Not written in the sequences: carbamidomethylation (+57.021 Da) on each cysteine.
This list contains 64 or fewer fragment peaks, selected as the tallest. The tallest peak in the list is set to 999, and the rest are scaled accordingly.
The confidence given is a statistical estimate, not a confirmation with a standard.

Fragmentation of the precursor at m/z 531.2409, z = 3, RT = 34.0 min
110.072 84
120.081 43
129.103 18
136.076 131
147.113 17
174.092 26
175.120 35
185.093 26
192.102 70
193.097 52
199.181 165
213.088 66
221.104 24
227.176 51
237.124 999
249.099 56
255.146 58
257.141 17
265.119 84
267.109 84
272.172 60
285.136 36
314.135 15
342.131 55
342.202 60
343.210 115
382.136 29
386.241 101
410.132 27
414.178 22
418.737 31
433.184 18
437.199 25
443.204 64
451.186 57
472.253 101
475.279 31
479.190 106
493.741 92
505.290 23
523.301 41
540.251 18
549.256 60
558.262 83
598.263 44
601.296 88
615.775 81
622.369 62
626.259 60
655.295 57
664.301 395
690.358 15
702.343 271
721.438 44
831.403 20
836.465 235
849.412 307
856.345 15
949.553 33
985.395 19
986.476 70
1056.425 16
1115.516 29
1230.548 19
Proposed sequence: TYPDEHFTEEAPR (very high, 99%)
Chemical formula: C70H98N18O25
Calculated monoisotopic mass: 1590.6951 Da
Error: +3.7 ppm
Matched intensity: 74%
Cleavages seen: 11 of 12
Residues the ladder does not order: T1-Y2
Peak identities: y1 at 175.12; y2 at 272.17; y3 at 343.21; y4 at 472.25; y5 at 601.30; y6 at 702.34; y7 at 849.41; y8 at 986.48; y8++ at 493.74; y9 at 1115.52; y9++ at 558.26; y10 at 1230.55; y10++ at 615.78; y11++ at 664.30; y11+++ at 443.20; b2 at 265.12; y2-NH3 at 255.15; y7-H2O at 831.40; y9-H2O++ at 549.26; y11-H2O++ at 655.30; a2 at 237.12; internal-PD-CO at 185.09; internal-PD at 213.09; internal-EH-H2O at 249.10; internal-HF-CO at 257.14; internal-EH at 267.11; internal-HF at 285.14; internal-PDE at 342.13; internal-DEH at 382.14; internal-EHF at 414.18; internal-PDEH at 479.19; internal-PDEHF at 626.26; imm. H at 110.07; imm. F at 120.08; imm. Y at 136.08

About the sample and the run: The biological source of the sample is Homo sapiens. Spectra were acquired by HCD fragmentation.